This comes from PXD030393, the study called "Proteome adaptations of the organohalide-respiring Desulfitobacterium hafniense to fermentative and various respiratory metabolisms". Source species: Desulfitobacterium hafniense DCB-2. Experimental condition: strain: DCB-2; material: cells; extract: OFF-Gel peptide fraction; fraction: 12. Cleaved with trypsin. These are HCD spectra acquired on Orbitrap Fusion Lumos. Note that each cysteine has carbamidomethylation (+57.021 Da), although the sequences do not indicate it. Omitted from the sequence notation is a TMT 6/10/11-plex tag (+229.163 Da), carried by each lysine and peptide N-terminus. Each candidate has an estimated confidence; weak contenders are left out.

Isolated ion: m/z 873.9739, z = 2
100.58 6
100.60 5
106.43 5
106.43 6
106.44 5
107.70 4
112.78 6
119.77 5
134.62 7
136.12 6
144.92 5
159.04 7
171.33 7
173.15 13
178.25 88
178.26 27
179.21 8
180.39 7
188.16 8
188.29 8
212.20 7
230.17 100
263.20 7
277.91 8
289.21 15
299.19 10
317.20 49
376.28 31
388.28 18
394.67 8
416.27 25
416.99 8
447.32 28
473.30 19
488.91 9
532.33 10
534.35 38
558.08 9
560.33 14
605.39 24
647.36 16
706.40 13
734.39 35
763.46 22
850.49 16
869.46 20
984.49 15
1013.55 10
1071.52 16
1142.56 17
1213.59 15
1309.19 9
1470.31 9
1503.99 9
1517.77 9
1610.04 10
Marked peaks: [(230.17, "intact tag"), (317.20, "b1+"), (534.35, "y3+"), (734.39, "b6+"), (376.28, "y1+"), (447.32, "y2+"), (416.27, "b2+"), (605.39, "y4+"), (763.46, "y6+"), (473.30, "b3+"), (388.28, "a2+"), (1142.56, "b10+"), (647.36, "b5+"), (1071.52, "b9+"), (850.49, "y7+"), (289.21, "a1+"), (984.49, "b8+"), (1213.59, "b11+"), (560.33, "b4+"), (706.40, "a6+"), (1013.55, "y8+"), (532.33, "a4+")]
Interpretation: SVGSSSYSSAASAK
Est. probability: 99%
Also possible: -
Explained intensity: 60%
Source protein: Putative cell wall binding repeat 2-containing protein (Dhaf_4482, B8FWI5)
Residues: 104-117
Observed mass: 1745.933 Da